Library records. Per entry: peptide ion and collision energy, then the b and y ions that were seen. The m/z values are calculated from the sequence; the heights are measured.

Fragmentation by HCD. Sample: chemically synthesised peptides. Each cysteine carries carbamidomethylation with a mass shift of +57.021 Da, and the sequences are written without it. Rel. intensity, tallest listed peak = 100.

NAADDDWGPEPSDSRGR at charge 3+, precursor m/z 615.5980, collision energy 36
175.119	5	y1
186.087	28	b2
232.140	6	y2
238.140	9	y4^2
257.124	8	b3
372.151	1	b4
387.696	40	y7^2
452.218	2	y8^2
475.274	28	y4
500.744	22	y9^2
529.255	63	y10^2
622.294	100	y11^2
677.333	1	y6
679.808	23	y12^2
737.321	23	y13^2
774.385	15	y7
794.835	30	y14^2
830.353	40	y15^2
865.872	5	y16^2
903.428	1	y8
1000.481	2	y9
1057.502	3	y10

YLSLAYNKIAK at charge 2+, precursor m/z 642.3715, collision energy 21
147.113	15	y1
218.150	13	y2
277.155	48	b2
331.234	5	y3
364.187	25	b3
459.329	3	y4
460.782	5	y8^2
477.258	6	b8^2
477.271	6	b4
504.298	100	y9^2
548.308	9	b5
560.840	21	y10^2
569.319	2	b10^2
573.372	9	y5
711.371	2	b6
736.435	36	y6
807.472	45	y7
825.414	1	b7
920.556	18	y8
953.509	4	b8
1007.588	84	y9
1066.593	12	b9
1120.672	2	y10
1137.630	16	b10

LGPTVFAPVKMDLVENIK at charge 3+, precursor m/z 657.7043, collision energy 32
147.113	25	y1
171.113	38	b2
260.197	13	y2
268.166	6	b3
358.221	1	y6^2
369.213	3	b4
374.240	16	y3
468.282	2	b5
481.255	3	y8^2
503.282	19	y4
545.302	29	y9^2
594.836	3	y10^2
602.351	20	y5
628.839	1	b12^2
643.363	100	y11^2
678.881	46	y12^2
685.381	2	b13^2
686.387	4	b7
715.435	18	y6
752.416	75	y13^2
783.440	6	b8
801.950	48	y14^2
830.462	25	y7
852.474	40	y15^2
856.458	2	b16^2
901.000	12	y16^2
929.511	29	y17^2
961.502	34	y8
1089.597	16	y9
1188.666	5	y10
1285.718	29	y11
1356.755	8	y12
1503.824	4	y13

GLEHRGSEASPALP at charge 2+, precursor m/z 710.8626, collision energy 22
116.071	4	y1
229.155	3	y2
397.245	3	y4
484.277	1	y5
512.744	2	b10^2
561.270	2	b11^2
596.789	38	b12^2
653.331	100	b13^2
866.411	1	b8
937.449	1	b9
1024.481	5	b10
1192.571	3	b12
1305.655	3	b13

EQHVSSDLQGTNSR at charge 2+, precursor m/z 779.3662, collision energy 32
175.119	3	y1
258.108	2	b2
262.151	2	y2
376.194	2	y3
395.167	44	b3
477.242	3	y4
494.236	16	b4
534.263	14	y5
581.268	3	b5
650.816	44	y12^2
662.322	8	y6
714.845	1	y13^2
775.406	16	y7
783.327	3	b7
890.433	9	y8
977.465	18	y9
1024.469	2	b9
1064.497	100	y10
1163.565	41	y11
1300.624	9	y12

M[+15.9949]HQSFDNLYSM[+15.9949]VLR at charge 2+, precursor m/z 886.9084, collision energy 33
175.119	29	y1
285.102	100	b2
288.203	10	y2
387.271	6	y3
413.160	35	b3
500.192	6	b4
621.339	15	y5
762.288	5	b6
784.402	10	y6
813.391	18	y13^2
897.486	6	y7
989.415	5	b8
1011.529	17	y8
1126.556	15	y9
1273.625	9	y10
1360.657	34	y11
1488.715	19	y12

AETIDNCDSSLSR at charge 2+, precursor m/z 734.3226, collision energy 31
175.119	39	y1
201.087	62	b2
262.151	14	y2
302.135	56	b3
462.267	12	y4
549.299	76	y5
634.283	18	y11^2
664.326	38	y6
824.357	32	y7
938.400	45	y8
1053.427	100	y9
1166.511	33	y10
1267.558	19	y11

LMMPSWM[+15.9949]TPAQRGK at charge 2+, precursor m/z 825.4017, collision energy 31
147.113	4	y1
245.132	47	b2
360.235	4	y3
376.172	2	b3
545.777	7	y9^2
589.293	7	y10^2
637.819	100	y11^2
656.384	29	y6
703.339	39	y12^2
757.432	16	y7
768.860	4	y13^2
904.467	15	y8
1090.546	5	y9
1177.578	6	y10
1274.631	38	y11
1405.672	6	y12

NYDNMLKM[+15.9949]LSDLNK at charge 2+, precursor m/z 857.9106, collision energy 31
147.113	66	y1
261.156	100	y2
278.114	78	b2
374.240	74	y3
393.140	28	b3
489.267	33	y4
507.183	60	b4
576.299	61	y5
638.224	69	b5
661.844	42	y11^2
689.383	41	y6
719.357	61	y12^2
836.418	67	y7
964.513	51	y8
1077.597	45	y9
1341.581	35	b11

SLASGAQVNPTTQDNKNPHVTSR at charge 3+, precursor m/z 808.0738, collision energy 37
175.119	50	y1
201.123	88	b2
262.151	9	y2
272.160	19	b3
300.167	7	y5^2
348.693	4	y6^2
359.193	4	b4
363.199	46	y3
462.267	19	y4
487.251	3	b6
599.326	10	y5
696.379	100	y6
698.850	13	y12^2
749.374	6	y13^2
797.900	50	y14^2
810.422	38	y7
854.922	14	y15^2
904.456	7	y16^2
938.517	9	y8
1052.560	27	y9
1167.587	18	y10
1295.645	15	y11
1396.693	13	y12
1497.740	6	y13
1594.793	30	y14
1708.836	9	y15

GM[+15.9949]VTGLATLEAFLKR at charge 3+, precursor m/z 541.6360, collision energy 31
175.119	12	y1
205.064	100	b2
282.187	2	y4^2
303.214	7	y2
304.133	16	b3
317.705	5	y5^2
382.227	4	y6^2
405.180	8	b4
416.298	8	y3
438.769	8	y7^2
462.202	1	b5
489.293	15	y8^2
524.811	27	y9^2
563.366	14	y4
575.286	2	b6
581.353	12	y10^2
609.864	55	y11^2
634.404	25	y5
646.323	1	b7
660.388	93	y12^2
709.922	64	y13^2
747.371	1	b8
763.446	32	y6
876.530	17	y7
977.578	21	y8
1048.615	19	y9
1161.699	1	y10
1218.720	4	y11
1319.768	1	y12